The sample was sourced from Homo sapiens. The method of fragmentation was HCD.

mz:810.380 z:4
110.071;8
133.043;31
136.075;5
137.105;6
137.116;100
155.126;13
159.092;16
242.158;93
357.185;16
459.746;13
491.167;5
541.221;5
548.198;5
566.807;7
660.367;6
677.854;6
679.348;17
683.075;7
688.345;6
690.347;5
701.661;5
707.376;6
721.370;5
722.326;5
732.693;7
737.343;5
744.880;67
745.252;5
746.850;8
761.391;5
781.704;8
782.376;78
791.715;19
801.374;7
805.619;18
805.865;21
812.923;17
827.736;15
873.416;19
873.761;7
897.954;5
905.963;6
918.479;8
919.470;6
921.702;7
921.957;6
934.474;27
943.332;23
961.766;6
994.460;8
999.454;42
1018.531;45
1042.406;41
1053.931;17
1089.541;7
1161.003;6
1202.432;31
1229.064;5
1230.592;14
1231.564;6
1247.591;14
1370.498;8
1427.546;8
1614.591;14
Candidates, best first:
1. (ac)-AQLHAPPHFYKC(cam)KERMC(cam)RGKIYDMC(cam) - 50%
Measured neutral mass: 3237.491 Da
Assignments:
746.850: b(12)^2
805.865: precursor-H2O^4
110.071: H immonium
133.043: C(cam) immonium
136.075: Y immonium